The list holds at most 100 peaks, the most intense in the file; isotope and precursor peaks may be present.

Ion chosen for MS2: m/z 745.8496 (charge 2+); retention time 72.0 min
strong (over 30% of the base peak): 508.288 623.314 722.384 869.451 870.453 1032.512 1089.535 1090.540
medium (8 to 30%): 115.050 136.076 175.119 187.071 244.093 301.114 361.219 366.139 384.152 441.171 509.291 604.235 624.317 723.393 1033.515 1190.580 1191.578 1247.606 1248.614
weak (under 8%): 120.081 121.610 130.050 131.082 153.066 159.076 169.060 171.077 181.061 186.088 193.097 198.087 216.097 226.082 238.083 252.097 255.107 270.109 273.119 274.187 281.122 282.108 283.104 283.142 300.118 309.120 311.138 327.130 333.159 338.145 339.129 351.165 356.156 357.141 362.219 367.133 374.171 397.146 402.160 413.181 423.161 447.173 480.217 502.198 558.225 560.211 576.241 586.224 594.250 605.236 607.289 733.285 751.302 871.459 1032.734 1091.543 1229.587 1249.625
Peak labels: 175.119: y1 | 274.187: y2 | 361.219: y3 | 508.288: y4 | 623.314: y5 | 722.384: y6 | 869.451: y7 | 1032.512: y8 | 1089.535: y9 | 1190.580: y10 | 1247.606: y11 | 115.050: b2 | 244.093: b3 | 301.114: b4 | 402.160: b5 | 1229.587: y11-H2O | 226.082: b3-H2O | 283.104: b4-H2O | 384.152: b5-H2O | 441.171: b6-H2O | 604.235: b7-H2O | 751.302: b8-H2O | 216.097: a3 | 273.119: a4 | 131.082: internal-GT-CO | 159.076: internal-GT | 169.060: internal-GE-H2O | 187.071: internal-GE | 283.142: internal-YF-CO | 311.138: internal-YF | 120.081: immonium F | 136.076: immonium Y | 509.291: y4 iso1 | 605.236: b7-H2O iso1 | 624.317: y5 iso1 | 723.393: y6 iso1 | 870.453: y7 iso1 | 871.459: y7 iso2 | 1033.515: y8 iso1 | 1090.540: y9 iso1 | 1091.543: y9 iso2 | 1191.578: y10 iso1 | 1248.614: y11 iso1 | 1249.625: y11 iso2
Top candidate: GGEGTGYFVDFSVR
Match probability: 0.99
Mods: none
Chemical formula: C67H95N17O22
Calculated monoisotopic mass: 1489.6838 Da
Protein match: Histidine-rich glycoprotein (HRG, P04196)
Position in protein: 188-201
Organism: Homo sapiens

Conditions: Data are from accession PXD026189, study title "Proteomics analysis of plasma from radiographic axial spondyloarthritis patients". Origin (species): Homo sapiens. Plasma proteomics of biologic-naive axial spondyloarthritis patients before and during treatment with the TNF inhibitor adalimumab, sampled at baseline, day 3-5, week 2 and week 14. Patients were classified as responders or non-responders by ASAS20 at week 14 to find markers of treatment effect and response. Conditions of this sample: material: depleted plasma; treatment: adalimumab; clinical group: axial spondyloarthritis, non-responder. Proteins were subjected to digestion with trypsin. MS instrument: Q Exactive HF.